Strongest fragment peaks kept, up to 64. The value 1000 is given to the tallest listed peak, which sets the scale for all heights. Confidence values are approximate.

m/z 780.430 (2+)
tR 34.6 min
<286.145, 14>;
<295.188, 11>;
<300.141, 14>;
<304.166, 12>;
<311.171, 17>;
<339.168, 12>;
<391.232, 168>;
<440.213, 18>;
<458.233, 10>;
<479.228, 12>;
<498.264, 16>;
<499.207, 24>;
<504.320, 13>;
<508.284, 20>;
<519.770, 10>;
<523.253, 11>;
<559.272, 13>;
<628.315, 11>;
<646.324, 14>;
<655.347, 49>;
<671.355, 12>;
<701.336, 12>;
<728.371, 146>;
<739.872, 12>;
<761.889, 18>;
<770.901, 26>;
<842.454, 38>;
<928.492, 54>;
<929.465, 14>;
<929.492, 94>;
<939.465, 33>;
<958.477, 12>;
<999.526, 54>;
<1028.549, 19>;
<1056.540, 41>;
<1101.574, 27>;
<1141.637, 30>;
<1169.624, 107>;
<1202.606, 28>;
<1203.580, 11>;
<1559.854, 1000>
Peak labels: 1559.854 is precursor | 391.232 is y3 | 1169.624 is b12 | 655.347 is b6 | 1056.540 is b11 | 939.465 is b10-H2O | 1028.549 is a11 | 504.320 is y4 | 519.770 is b11-H2O++
Best hit: RVNVADGASSVIPFK
Posterior probability: 0.60
Not ruled out: -
Measured neutral mass: 1558.845 Da
Looks chimeric with: LDGATTASLGYAYVR (2+), giving 508.284 is y4 | 559.272 is b6 | 728.371 is y6 | 928.492 is y8 | 999.526 is y9

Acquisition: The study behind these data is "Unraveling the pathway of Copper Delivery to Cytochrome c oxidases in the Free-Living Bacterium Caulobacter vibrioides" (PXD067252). Origin (species): Caulobacter vibrioides NA1000. Experimental condition: strain: NA1000; material: whole cells. The enzyme used for digestion was trypsin. Instrument = timsTOF Pro.